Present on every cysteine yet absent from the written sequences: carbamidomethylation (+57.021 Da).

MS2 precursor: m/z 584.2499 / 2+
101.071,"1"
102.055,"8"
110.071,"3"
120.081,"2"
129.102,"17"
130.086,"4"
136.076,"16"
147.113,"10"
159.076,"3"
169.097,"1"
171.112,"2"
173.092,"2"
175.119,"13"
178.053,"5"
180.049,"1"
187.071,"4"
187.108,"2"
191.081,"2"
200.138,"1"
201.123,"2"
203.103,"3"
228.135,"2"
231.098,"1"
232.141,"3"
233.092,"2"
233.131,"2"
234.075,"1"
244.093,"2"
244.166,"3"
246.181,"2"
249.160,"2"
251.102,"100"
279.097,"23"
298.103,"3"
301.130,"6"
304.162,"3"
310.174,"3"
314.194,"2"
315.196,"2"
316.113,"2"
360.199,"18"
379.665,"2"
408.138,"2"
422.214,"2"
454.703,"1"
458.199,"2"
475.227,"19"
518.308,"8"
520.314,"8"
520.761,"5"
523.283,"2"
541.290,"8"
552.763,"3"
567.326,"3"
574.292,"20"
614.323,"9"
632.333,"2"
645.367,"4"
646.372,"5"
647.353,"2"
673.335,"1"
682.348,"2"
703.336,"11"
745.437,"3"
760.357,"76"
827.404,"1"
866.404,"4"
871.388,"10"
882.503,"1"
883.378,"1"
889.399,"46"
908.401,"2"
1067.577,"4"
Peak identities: Imm-Q at 101.071; Imm-E at 102.055; Imm-Y at 136.076; internal-EG-CO at 159.076; y1 at 175.119; internal-EG at 187.071; y2 at 232.141; internal-DQ at 244.093; a2 at 251.102; b2 at 279.097; internal-EGE-H2O at 298.103; internal-EGE at 316.113; y3 at 360.199; b3 at 408.138; y4-NH3 at 458.199; y4 at 475.227; y5 at 574.292; y6 at 703.336; y7 at 760.357; y8-H2O at 871.388; y8 at 889.399
Potential peptides:
1. DYEGEVDQGR	99%
Modifications: none; Theoretical neutral mass: 1166.4840 Da; Precursor error: +1.1 ppm; Matched intensity: 69%; Measured neutral mass: 1166.485 Da; Order not fixed by the main ion series: D1-Y2

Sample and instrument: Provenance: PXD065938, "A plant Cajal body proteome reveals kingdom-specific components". Derived from Nicotiana benthamiana. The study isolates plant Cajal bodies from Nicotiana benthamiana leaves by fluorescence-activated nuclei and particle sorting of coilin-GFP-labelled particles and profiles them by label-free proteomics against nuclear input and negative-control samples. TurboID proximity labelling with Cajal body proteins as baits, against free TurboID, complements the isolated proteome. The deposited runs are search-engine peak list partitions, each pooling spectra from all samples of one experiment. Sample conditions: material: leaf nuclear fractions and isolated Cajal bodies; extract: fluorescence-activated sorted nuclei and particles, crosslink reversed; method: label-free, Orbitrap Exploris 480, top20 HCD; pooled peak list. The enzyme used for digestion was trypsin. Processing: isotope clusters collapsed and converted to charge 1; other peaks left as measured.